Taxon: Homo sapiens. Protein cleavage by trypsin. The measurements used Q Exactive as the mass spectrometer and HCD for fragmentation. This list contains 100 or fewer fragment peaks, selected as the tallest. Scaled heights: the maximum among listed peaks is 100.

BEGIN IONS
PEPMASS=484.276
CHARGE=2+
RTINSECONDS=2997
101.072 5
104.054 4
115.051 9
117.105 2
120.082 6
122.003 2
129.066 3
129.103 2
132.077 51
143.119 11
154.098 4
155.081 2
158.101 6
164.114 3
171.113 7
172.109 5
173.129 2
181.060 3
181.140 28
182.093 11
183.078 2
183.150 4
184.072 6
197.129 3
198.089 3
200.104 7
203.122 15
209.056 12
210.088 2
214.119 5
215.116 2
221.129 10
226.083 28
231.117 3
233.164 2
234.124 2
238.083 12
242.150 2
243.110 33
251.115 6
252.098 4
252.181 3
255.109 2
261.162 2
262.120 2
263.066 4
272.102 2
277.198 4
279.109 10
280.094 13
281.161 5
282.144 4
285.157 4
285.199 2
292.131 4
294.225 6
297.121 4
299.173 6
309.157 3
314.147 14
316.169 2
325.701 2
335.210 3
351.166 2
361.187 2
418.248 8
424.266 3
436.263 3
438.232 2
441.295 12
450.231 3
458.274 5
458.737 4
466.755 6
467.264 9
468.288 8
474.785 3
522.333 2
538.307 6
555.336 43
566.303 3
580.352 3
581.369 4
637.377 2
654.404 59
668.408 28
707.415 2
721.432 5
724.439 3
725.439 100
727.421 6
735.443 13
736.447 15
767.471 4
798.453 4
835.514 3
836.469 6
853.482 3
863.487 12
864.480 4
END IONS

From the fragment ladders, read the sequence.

For precursor m/z 484.276 and charge 2+: neutral mass 966.537 Da.

y series read C-terminus first; origin at water plus a proton (19.018):
y1 181.140: +162.122 = R(+6.02)
y2 294.225: +113.085 = L/I
y3 441.295: +147.070 = F
y4 555.336: +114.041 = N
y5 654.404: +99.068 = V
y6 725.439: +71.035 = A
Step from the last y ion to MH+: 242.11 = possibly N + Q

From the N-terminus, the b series, with one proton (1.007) as its origin:
b2 243.110: +242.103 = possibly N + Q
b3 314.147: +71.037 = A

That gives <242.103>AVNFLR[Label:13C(6)]; these steps do not settle the rest. Any L could be I.

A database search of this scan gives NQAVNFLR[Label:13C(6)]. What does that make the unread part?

- NQ: calculated 242.102, observed 242.103
Its calculated mass is 966.534 Da, and the precursor gives 966.537.

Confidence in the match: very strong, 99%
Fragment assignments: y6 = 725.44; y5 = 654.40; y4 = 555.34; b2 = 243.11; y1 = 181.14; b2-17 = 226.08; b3 = 314.15; y3 = 441.30; internal-AV-28 = 143.12; internal-AV = 171.11; internal-QA = 200.10; y7-17 = 836.47; y2 = 294.23; imm(F) = 120.08; y4-17 = 538.31; internal-QAV = 299.17; internal-VN = 214.12; imm(Q) = 101.07; internal-QA-28 = 172.11; y2-17 = 277.20; b3-17 = 297.12; internal-AVN = 285.16; y1-17 = 164.11; y3-17 = 424.27; a2 = 215.12; internal-FL = 261.16; y5-17 = 637.38; internal-VNF = 361.19; internal-NF = 262.12; internal-NF-28 = 234.12; internal-FL-28 = 233.16